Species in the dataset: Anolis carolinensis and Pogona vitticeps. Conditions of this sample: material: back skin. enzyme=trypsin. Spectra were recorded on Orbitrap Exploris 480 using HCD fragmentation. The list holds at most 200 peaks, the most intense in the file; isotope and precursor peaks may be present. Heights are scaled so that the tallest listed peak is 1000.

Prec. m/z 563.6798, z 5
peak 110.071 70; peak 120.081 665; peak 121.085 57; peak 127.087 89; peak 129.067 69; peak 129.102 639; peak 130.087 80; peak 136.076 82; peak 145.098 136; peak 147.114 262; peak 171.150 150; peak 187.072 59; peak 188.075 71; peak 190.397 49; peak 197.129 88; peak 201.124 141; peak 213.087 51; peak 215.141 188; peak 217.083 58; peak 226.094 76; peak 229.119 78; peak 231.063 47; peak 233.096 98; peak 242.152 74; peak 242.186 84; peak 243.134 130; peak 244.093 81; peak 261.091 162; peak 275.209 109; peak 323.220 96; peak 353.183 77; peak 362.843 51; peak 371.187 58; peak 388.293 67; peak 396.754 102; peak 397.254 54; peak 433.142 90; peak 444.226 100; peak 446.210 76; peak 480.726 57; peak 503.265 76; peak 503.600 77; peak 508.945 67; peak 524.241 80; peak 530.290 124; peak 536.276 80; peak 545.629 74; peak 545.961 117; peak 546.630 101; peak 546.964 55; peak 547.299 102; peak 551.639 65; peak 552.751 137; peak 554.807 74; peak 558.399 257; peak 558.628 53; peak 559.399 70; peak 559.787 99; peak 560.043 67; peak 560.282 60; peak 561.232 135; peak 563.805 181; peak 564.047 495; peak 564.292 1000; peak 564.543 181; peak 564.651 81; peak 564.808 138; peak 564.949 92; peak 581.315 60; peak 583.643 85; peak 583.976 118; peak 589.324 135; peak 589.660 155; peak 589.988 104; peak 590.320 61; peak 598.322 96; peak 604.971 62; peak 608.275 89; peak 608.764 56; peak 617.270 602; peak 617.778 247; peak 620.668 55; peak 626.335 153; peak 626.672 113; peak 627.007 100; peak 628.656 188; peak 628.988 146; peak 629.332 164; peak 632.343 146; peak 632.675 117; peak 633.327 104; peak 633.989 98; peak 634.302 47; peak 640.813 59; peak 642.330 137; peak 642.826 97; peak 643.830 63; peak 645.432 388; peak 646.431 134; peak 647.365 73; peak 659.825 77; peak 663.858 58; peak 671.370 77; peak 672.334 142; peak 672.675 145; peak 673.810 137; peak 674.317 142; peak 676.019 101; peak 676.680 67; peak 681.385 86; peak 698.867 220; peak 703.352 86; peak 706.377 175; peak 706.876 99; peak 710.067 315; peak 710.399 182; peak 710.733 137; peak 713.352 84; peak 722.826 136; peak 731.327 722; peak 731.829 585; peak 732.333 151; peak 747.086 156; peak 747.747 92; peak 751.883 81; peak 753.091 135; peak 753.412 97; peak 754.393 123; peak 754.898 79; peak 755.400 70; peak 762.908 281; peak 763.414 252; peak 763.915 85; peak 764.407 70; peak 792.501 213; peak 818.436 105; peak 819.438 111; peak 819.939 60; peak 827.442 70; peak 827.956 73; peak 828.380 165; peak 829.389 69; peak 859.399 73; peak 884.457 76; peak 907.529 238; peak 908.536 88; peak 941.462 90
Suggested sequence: KMEGDLNEMEIQLSHANRQAAEATK, good, 90%
Formula: C115H192N36O42S2
Precursor error: +6.7 ppm
Explained intensity: 17%
Cleavages seen: 10 of 24
Source protein: Myosin-4-like (LOC110075058, A0ABM5FMB9)
Position in protein: 1618-1642
Species: Pogona vitticeps
Measured neutral mass: 2813.363 Da
Residues whose order the peaks leave open: K1-G4, N7-E8, M9-E10, S14-H15, A16-T24
Explained peaks: 147.114 is y1 +K; 530.290 is y10 2+; 642.330 is y12 2+ +SH; 698.867 is y13 2+ +L; 762.908 is y14 2+ +Q; 508.945 is y14 3+; 819.438 is y15 2+ +I; 546.630 is y15 3+; 633.327 is y17 3+ +ME; 446.210 is b4; 561.232 is b5 +D; 674.317 is b6 +L; 129.102 is y1-H2O; 130.087 is y1-NH3; 754.393 is y14-NH3 2+; 110.071 is Imm-H; 546.964 is y15 3+ isotope; 547.299 is y15 3+ 2nd isotope; 642.826 is y12 2+ isotope; 754.898 is y14-NH3 2+ isotope; 755.400 is y14-NH3 2+ 2nd isotope; 763.414 is y14 2+ isotope; 763.915 is y14 2+ 2nd isotope; 819.939 is y15 2+ isotope